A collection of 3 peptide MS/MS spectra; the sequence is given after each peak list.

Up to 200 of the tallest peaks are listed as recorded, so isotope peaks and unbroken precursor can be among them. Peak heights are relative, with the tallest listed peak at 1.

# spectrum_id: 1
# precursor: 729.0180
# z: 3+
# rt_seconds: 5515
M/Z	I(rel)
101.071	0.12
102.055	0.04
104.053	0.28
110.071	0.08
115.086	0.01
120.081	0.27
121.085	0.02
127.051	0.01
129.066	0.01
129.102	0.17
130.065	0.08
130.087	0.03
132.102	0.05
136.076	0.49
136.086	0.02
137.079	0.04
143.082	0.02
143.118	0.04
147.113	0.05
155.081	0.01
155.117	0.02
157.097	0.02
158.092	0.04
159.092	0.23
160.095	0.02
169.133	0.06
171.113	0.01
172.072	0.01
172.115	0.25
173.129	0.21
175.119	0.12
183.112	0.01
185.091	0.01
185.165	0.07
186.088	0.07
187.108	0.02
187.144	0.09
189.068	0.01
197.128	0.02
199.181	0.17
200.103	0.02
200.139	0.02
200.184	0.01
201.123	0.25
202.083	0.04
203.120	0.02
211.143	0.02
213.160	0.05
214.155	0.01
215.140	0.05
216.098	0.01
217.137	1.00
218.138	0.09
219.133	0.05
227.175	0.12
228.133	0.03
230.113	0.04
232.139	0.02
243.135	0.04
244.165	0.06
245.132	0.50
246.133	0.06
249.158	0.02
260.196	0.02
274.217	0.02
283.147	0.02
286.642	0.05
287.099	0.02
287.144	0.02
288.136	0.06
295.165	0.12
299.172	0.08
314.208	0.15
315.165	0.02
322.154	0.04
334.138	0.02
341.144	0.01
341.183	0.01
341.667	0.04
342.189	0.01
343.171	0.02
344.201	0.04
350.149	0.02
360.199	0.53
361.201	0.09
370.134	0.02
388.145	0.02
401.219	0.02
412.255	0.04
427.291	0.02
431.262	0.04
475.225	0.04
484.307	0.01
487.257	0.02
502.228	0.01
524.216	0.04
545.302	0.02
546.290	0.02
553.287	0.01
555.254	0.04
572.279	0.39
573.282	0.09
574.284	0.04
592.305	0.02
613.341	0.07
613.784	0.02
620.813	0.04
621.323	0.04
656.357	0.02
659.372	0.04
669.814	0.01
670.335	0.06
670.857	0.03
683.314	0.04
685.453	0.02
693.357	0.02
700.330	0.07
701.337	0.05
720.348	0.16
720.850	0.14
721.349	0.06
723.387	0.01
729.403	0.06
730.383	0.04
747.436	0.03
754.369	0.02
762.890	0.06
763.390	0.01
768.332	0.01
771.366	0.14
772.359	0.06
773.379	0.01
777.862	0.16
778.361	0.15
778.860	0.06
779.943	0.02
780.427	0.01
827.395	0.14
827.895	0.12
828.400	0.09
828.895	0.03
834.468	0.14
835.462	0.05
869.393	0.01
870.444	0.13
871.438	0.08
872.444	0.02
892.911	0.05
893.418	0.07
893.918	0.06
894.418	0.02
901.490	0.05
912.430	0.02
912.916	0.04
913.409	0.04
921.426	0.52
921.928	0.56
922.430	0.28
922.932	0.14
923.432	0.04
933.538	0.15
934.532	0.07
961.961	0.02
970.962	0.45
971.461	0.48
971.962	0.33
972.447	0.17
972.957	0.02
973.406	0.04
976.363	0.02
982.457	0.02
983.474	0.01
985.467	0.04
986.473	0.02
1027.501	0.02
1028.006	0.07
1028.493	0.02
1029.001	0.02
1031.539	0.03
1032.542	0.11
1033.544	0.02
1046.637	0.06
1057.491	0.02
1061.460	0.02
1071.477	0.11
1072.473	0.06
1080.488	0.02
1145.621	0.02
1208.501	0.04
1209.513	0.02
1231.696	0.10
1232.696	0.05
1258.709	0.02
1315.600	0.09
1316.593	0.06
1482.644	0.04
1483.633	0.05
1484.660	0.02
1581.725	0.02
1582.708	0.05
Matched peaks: y_1 +R = 175.12 | y_2 +G = 232.14 | y_3 +Q = 360.20 | y_4 +D = 475.23 | y_5 +P = 572.28 | y_5(2+) = 286.64 | y_6 +Q = 700.33 | y_7 +A = 771.37 | y_8 +V = 870.44 | y_9 +D = 985.47 | y_14(2+) = 777.86 | y_15(2+) +V = 827.40 | y_16(2+) +M = 892.91 | y_17(2+) +G = 921.43 | y_18(2+) +V = 970.96 | y_19(2+) +L = 1027.50 | b_2 +ML = 245.13 | b_3 +V = 344.20 | b_4 +G = 401.22 | b_7 +MVD[+21.9819] = 768.33 | b_8 +T = 869.39 | b_9 +I = 982.46 | b_12 +FAD = 1315.60 | y_1-NH3 = 158.09 | y_3-H2O = 342.19 | y_3-NH3 = 343.17 | y_5-NH3 = 555.25 | y_6-NH3 = 683.31 | y_6-H2O(2+) = 341.67 | y_17-H2O(2+) = 912.43 | y_17-NH3(2+) = 912.92 | y_18-H2O(2+) = 961.96 | a_2 = 217.14 | internal VG-CO = 129.10 | internal VA-CO = 143.12 | internal VG = 157.10 | internal VA = 171.11 | internal LV-CO = 185.17 | internal QG = 186.09 | internal TI-CO = 187.14 | internal GM = 189.07 | internal TI-H2O = 197.13 | internal AQ = 200.10 | internal LV = 213.16 | internal TI = 215.14 | internal VGM = 288.14 | internal VAQ = 299.17 | internal FAD = 334.14 | internal QPD = 341.14 | imm. Q = 101.07 | imm. M = 104.05 | imm. F = 120.08 | imm. F isotope = 121.09 | a_2 isotope = 218.14 | b_2 isotope = 246.13 | y_5(2+) isotope = 287.14 | y_3 isotope = 361.20 | y_5 isotope = 573.28 | y_5 2nd isotope = 574.28 | y_6 isotope = 701.34 | y_14(2+) isotope = 778.36 | y_14(2+) 2nd isotope = 778.86 | y_15(2+) isotope = 827.90 | y_15(2+) 2nd isotope = 828.40 | y_15(2+) 3rd isotope = 828.90 | y_16(2+) isotope = 893.42 | y_16(2+) 2nd isotope = 893.92 | y_16(2+) 3rd isotope = 894.42 | y_17(2+) isotope = 921.93 | y_17(2+) 2nd isotope = 922.43 | y_17(2+) 3rd isotope = 922.93 | y_18(2+) isotope = 971.46 | y_18(2+) 2nd isotope = 971.96 | y_9 isotope = 986.47 | b_12 isotope = 1316.59
Putative peptide: MLVGMVDTIFADVAQPDQGR with a sodium ion in place of a proton (+21.982 Da) (unlocalised) - 0.90

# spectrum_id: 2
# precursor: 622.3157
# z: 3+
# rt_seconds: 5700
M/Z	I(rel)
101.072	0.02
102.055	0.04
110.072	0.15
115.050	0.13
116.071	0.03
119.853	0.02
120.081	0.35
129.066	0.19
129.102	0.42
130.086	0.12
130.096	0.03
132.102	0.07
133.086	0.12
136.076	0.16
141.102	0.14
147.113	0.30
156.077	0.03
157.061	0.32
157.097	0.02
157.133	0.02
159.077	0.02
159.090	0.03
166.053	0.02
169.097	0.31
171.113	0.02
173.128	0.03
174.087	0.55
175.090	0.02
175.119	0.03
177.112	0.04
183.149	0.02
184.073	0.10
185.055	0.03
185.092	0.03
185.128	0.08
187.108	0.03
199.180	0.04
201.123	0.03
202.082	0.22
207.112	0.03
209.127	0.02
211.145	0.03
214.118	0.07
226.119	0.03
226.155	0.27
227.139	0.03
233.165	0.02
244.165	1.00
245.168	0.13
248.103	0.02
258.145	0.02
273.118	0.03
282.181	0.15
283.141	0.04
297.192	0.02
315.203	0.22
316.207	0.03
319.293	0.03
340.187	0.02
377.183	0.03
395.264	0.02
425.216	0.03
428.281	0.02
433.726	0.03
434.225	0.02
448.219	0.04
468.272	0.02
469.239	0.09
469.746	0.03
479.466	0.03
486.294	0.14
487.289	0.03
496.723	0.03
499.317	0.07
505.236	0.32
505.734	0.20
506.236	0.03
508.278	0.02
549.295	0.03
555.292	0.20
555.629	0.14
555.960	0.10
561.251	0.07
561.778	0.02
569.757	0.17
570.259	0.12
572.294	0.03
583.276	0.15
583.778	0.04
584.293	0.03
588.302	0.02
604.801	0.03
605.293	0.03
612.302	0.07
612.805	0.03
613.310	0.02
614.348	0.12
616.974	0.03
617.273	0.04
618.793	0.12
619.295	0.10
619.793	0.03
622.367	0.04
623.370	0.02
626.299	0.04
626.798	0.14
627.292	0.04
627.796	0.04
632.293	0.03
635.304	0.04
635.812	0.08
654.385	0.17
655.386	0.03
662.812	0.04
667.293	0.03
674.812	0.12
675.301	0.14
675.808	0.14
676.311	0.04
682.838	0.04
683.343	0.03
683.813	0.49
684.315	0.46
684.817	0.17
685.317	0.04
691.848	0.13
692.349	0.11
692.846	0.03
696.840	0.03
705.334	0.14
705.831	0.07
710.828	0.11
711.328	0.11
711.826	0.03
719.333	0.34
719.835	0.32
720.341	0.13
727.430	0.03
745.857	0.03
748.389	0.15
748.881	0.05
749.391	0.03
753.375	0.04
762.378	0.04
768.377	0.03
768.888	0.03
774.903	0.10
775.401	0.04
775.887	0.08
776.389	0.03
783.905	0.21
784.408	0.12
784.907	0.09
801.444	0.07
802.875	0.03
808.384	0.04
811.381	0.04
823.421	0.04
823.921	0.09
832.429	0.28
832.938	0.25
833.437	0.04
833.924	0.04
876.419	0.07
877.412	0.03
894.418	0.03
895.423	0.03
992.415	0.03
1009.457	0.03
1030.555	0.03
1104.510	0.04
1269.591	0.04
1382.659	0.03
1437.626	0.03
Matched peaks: y_1 +K = 147.11 | y_2 +P = 244.17 | y_3 +A = 315.20 | y_4 +I = 428.28 | y_5 +A = 499.32 | y_6 +D = 614.35 | y_7 +I = 727.43 | y_9(2+) +D[+37.9469]E = 505.24 | y_10(2+) +I = 561.78 | y_11 +F = 1269.59 | y_11(2+) = 635.30 | y_12(2+) +I = 691.85 | y_13(2+) +I = 748.39 | y_14(2+) +A = 783.91 | y_15(2+) +P = 832.43 | y_15(3+) = 555.29 | b_2 +NS = 202.08 | b_9 = 1009.46 | y_1-H2O = 129.10 | y_1-NH3 = 130.09 | y_2-H2O = 226.16 | y_2-NH3 = 227.14 | y_3-H2O = 297.19 | y_9-NH3 = 992.42 | y_9-NH3(2+) = 496.72 | y_10-H2O = 1104.51 | y_11-H2O(2+) = 626.30 | y_11-NH3(2+) = 626.80 | y_12-H2O(2+) = 682.84 | y_14-H2O(2+) = 774.90 | y_15-H2O(2+) = 823.42 | y_15-NH3(2+) = 823.92 | b_2-H2O = 184.07 | b_2-NH3 = 185.06 | a_2 = 174.09 | internal PA-CO = 141.10 | internal SP-CO = 157.10 | internal AI-CO = 157.13 | internal PA = 169.10 | internal SP = 185.09 | internal AI = 185.13 | internal PAI = 282.18 | internal PAII = 395.26 | imm. E = 102.06 | imm. F = 120.08 | a_2 isotope = 175.09 | y_2 isotope = 245.17 | y_3 isotope = 316.21 | y_9(2+) isotope = 505.73 | y_9(2+) 2nd isotope = 506.24 | y_15(3+) isotope = 555.63 | y_15(3+) 2nd isotope = 555.96 | y_12-H2O(2+) isotope = 683.34 | y_12(2+) isotope = 692.35 | y_12(2+) 2nd isotope = 692.85 | y_14-H2O(2+) isotope = 775.40 | y_14(2+) isotope = 784.41 | y_14(2+) 2nd isotope = 784.91 | y_15(2+) isotope = 832.94 | y_15(2+) 2nd isotope = 833.44
Putative peptide: NSPAIIFIDEIDAIAPK plus a calcium ion in place of two protons (+37.947 Da), site not determined - 0.90

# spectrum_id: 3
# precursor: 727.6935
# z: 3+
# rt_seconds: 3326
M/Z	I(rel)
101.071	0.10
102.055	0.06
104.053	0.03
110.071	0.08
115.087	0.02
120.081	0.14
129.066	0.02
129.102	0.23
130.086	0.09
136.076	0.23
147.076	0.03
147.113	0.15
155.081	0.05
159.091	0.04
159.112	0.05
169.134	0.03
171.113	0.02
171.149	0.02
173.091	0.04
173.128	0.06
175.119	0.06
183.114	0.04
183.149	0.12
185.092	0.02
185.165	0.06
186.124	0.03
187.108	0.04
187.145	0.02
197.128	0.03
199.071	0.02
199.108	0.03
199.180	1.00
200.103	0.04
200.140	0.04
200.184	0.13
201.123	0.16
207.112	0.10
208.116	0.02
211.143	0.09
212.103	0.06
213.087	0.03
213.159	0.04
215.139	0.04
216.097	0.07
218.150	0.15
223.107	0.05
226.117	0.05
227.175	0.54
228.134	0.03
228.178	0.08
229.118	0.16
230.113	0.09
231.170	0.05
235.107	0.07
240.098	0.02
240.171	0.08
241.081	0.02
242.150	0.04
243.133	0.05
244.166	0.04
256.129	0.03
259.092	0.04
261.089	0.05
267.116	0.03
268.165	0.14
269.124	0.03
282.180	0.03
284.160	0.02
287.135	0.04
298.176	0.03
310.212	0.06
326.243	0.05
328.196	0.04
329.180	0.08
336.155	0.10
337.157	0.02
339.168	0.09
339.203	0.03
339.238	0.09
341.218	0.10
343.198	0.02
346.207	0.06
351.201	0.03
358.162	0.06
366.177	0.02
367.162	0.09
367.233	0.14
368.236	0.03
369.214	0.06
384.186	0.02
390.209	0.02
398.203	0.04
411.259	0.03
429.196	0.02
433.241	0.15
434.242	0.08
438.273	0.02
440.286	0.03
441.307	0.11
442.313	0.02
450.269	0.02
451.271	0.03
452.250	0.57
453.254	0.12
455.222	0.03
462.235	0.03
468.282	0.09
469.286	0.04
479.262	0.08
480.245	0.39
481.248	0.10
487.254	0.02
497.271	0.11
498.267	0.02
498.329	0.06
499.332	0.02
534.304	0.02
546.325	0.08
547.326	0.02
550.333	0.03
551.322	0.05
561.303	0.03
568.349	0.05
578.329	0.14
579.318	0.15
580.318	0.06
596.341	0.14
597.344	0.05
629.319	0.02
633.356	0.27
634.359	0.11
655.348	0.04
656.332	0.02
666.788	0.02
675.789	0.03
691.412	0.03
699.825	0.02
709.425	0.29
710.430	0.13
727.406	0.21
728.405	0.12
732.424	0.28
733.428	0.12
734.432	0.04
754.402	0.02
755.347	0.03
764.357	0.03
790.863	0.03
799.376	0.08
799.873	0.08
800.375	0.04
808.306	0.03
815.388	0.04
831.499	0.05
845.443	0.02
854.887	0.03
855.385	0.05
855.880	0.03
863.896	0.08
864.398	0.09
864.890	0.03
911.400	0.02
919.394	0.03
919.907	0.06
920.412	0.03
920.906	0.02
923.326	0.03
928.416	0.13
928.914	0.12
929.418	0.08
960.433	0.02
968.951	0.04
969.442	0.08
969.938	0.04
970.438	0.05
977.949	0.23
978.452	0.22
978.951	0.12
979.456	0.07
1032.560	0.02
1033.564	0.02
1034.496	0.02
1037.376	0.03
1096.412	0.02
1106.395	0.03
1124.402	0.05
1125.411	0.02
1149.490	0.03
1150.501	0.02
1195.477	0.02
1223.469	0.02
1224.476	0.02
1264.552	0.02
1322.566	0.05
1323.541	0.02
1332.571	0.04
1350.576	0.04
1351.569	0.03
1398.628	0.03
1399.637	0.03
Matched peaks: y_1 +K = 147.11 | y_2 +A = 218.15 | y_3 +Q = 346.21 | y_4 +S = 433.24 | y_5 +L = 546.33 | y_6 +S = 633.36 | y_7 +V = 732.42 | y_8 +V = 831.50 | y_10 +NS = 1032.56 | y_13(2+) +ND[+21.9819]D = 699.83 | y_15(2+) +AQ = 799.38 | y_16(2+) +E = 863.90 | y_17(2+) +E = 928.42 | y_18(2+) +V = 977.95 | y_19(2+) +I = 1034.50 | b_2 +LI = 227.18 | b_3 +V = 326.24 | b_12 = 1350.58 | y_1-H2O = 129.10 | y_1-NH3 = 130.09 | y_2-H2O = 200.14 | y_2-NH3 = 201.12 | y_3-H2O = 328.20 | y_3-NH3 = 329.18 | y_14-NH3(2+) = 755.35 | y_15-NH3(2+) = 790.86 | y_16-H2O(2+) = 854.89 | y_16-NH3(2+) = 855.39 | y_17-NH3(2+) = 919.91 | y_18-H2O(2+) = 968.95 | y_18-NH3(2+) = 969.44 | b_12-H2O = 1332.57 | a_2 = 199.18 | internal SQA-H2O = 269.12 | internal SQA = 287.14 | internal VEE = 358.16 | internal VEEA = 429.20 | imm. Q = 101.07 | imm. E = 102.06 | a_2 isotope = 200.18 | b_2 isotope = 228.18 | y_4 isotope = 434.24 | y_5 isotope = 547.33 | y_6 isotope = 634.36 | y_7 isotope = 733.43 | y_7 2nd isotope = 734.43 | y_15(2+) isotope = 799.87 | y_15(2+) 2nd isotope = 800.38 | y_16-NH3(2+) isotope = 855.88 | y_16(2+) isotope = 864.40 | y_17-NH3(2+) isotope = 920.41 | y_17-NH3(2+) 2nd isotope = 920.91 | y_17(2+) isotope = 928.91 | y_17(2+) 2nd isotope = 929.42 | y_18-NH3(2+) isotope = 969.94 | y_18-NH3(2+) 2nd isotope = 970.44 | y_18(2+) isotope = 978.45 | y_18(2+) 2nd isotope = 978.95 | y_18(2+) 3rd isotope = 979.46 | y_10 isotope = 1033.56 | b_12 isotope = 1351.57
Putative peptide: LIVEEAQNDDNSVVSLSQAK with a sodium ion in place of a proton (+21.982 Da); the site is not settled - 0.90

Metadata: The specimen is from Drosophila melanogaster. Digestion protease: trypsin. Instrument and fragmentation method: Q Exactive, HCD.